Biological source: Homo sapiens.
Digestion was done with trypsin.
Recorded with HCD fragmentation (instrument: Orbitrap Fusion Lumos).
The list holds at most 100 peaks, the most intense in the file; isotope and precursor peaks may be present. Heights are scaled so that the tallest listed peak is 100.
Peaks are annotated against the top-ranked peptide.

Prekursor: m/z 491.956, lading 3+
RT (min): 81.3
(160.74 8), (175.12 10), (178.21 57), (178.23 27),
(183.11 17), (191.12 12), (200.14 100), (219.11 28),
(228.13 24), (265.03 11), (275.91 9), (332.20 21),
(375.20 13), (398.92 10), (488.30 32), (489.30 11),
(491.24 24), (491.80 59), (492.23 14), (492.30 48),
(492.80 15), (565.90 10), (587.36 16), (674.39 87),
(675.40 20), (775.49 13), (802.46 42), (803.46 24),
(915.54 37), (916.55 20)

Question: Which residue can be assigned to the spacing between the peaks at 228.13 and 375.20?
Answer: The difference is 147.07, which corresponds to phenylalanine (F), residue mass 147.07.

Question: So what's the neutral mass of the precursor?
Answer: 1472.846 Da, i.e. (m/z − 1.00728) × 3.

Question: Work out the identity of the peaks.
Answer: 200.14 a2 | 674.39 y5 | 802.46 y6 | 915.54 y7 | 488.30 y3 | 219.11 internal FA | 803.46 y6 13C | 228.13 b2 | 332.20 internal IFA | 916.55 y7 13C | 675.40 y5 13C | 587.36 y4 | 375.20 b3 | 191.12 internal FA-CO | 489.30 y3 13C | 175.12 y1

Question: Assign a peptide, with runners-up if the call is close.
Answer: NIFAILQSVK[+114.0429]AR
Confidence in the match: 99%

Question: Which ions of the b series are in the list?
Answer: b2 and b3.

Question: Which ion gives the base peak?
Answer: m/z 200.14 is due to a2, that is, the first 2 residues (NI), charge 1+, minus CO.